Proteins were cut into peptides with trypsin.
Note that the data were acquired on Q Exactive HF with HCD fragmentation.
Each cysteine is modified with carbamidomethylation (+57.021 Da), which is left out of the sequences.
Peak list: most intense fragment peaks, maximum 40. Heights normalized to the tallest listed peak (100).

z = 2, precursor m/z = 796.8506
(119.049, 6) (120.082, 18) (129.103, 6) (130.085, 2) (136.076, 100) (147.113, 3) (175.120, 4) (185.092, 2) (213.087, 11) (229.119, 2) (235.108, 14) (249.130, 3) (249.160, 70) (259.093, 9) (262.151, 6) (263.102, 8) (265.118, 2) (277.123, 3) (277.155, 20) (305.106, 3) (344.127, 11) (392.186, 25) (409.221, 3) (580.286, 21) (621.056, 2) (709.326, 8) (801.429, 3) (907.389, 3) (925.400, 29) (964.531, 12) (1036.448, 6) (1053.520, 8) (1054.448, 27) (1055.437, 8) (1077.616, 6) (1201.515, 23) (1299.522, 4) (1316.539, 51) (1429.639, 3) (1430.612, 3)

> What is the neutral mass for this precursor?
A neutral mass of 1591.687 Da follows from (m/z − 1.00728) × 2.

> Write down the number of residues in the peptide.
The peptide is 13 residues long.

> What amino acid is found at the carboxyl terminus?
R, arginine.

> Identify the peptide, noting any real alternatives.
YLDFEESEGNFSR
Chance of being right: 99%

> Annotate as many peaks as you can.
[(175.120, "y(1)"), (262.151, "y(2)"), (409.221, "y(3)"), (580.286, "y(5)"), (709.326, "y(6)"), (925.400, "y(8)"), (1054.448, "y(9)"), (1201.515, "y(10)"), (1316.539, "y(11)"), (1429.639, "y(12)"), (277.155, "b(2)"), (392.186, "b(3)"), (907.389, "y(8)-H2O"), (1036.448, "y(9)-H2O"), (1299.522, "y(11)-NH3"), (249.160, "a(2)"), (229.119, "int. LD"), (235.108, "int. FS"), (259.093, "int. EE"), (263.102, "int. DF"), (120.082, "immonium F"), (136.076, "immonium Y")]

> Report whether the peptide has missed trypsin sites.
None present.